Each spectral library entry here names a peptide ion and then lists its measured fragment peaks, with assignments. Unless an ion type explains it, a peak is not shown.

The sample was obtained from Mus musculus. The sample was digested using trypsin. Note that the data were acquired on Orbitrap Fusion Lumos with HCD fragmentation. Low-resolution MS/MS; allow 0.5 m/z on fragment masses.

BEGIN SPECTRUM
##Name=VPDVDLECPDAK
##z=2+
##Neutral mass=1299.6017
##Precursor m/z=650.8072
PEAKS
MZ = 129.09, abundance = 18, annotation = y1-H2O
MZ = 147.01, abundance = 19, annotation = y1
MZ = 169.06, abundance = 22, annotation = a2
MZ = 197.13, abundance = 15, annotation = b2
MZ = 200.14, abundance = 19, annotation = y2-H2O
MZ = 218.12, abundance = 58, annotation = y2
MZ = 284.15, abundance = 11, annotation = a3
MZ = 312.15, abundance = 33, annotation = b3
MZ = 383.17, abundance = 10, annotation = a4
MZ = 430.27, abundance = 23, annotation = y4
MZ = 533.20, abundance = 21, annotation = y5
MZ = 601.50, abundance = 100, annotation = y11^2
MZ = 662.32, abundance = 18, annotation = y6
MZ = 775.37, abundance = 19, annotation = y7
MZ = 890.37, abundance = 44, annotation = y8
MZ = 891.43, abundance = 13, annotation = y8 iso1
MZ = 989.52, abundance = 28, annotation = y9
MZ = 990.44, abundance = 11, annotation = y9 iso1
MZ = 1104.55, abundance = 47, annotation = y10
MZ = 1105.59, abundance = 25, annotation = y10 iso1
MZ = 1201.61, abundance = 14, annotation = y11
END SPECTRUM
Match confidence: 99%

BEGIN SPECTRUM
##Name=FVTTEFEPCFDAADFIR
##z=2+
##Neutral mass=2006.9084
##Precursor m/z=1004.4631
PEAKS
MZ = 175.09, abundance = 12, annotation = y1
MZ = 219.14, abundance = 17, annotation = a2
MZ = 229.02, abundance = 9, annotation = b2-H2O
MZ = 247.11, abundance = 14, annotation = b2
MZ = 330.18, abundance = 5, annotation = b3-H2O
MZ = 348.20, abundance = 7, annotation = b3
MZ = 431.21, abundance = 8, annotation = b4-H2O
MZ = 435.30, abundance = 11, annotation = y3
MZ = 436.27, abundance = 4, annotation = y3 iso1
MZ = 560.27, abundance = 7, annotation = b5-H2O
MZ = 577.76, abundance = 5, annotation = y10^2
MZ = 578.44, abundance = 7, annotation = b5
MZ = 692.50, abundance = 13, annotation = y6
MZ = 707.38, abundance = 4, annotation = b6-H2O
MZ = 1154.55, abundance = 100, annotation = y10
MZ = 1155.54, abundance = 36, annotation = y10 iso1
MZ = 1265.64, abundance = 4, annotation = y11-H2O
MZ = 1283.71, abundance = 29, annotation = y11
MZ = 1284.66, abundance = 10, annotation = y11 iso1
MZ = 1430.72, abundance = 28, annotation = y12
MZ = 1431.71, abundance = 16, annotation = y12 iso1
MZ = 1559.88, abundance = 6, annotation = y13
MZ = 1560.94, abundance = 5, annotation = y13 iso1
MZ = 1660.90, abundance = 5, annotation = y14
END SPECTRUM
Match confidence: 99%